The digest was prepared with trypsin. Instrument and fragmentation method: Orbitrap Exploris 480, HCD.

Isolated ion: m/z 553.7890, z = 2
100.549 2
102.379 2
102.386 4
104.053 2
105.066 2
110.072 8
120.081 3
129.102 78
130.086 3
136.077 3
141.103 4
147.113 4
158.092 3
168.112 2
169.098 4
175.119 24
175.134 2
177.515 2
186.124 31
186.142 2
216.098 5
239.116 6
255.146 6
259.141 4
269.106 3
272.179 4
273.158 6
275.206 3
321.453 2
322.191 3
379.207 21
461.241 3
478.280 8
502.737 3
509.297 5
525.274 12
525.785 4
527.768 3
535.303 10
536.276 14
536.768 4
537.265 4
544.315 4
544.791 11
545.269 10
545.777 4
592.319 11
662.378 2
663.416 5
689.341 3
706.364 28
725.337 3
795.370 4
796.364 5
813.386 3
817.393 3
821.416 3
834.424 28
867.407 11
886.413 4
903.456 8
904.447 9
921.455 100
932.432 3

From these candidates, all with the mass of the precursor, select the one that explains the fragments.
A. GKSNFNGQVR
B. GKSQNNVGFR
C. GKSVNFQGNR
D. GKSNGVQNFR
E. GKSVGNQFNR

Choice B (GKSQNNVGFR). Match counts for b and y ions: 6 for A, 11 for B, 6 for C, 7 for D and 6 for E.

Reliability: 99%
Peak assignments: 921.455 (y8); 186.124 (b2); 706.364 (y6); 834.424 (y7); 175.119 (y1); 379.207 (y3); 525.274 (y9^2); 592.319 (y5); 544.791 (precursor-H2O^2); 545.269 (precursor-NH3^2); 903.456 (y8-H2O); 478.280 (y4); 273.158 (b3); 255.146 (b3-H2O); 216.098 (SQ internal); 169.098 (b2-NH3); 322.191 (y2); 817.393 (y7-NH3); 158.092 (y1-NH3); 689.341 (y6-NH3); 120.081 (imm(F)); 168.112 (b2-H2O)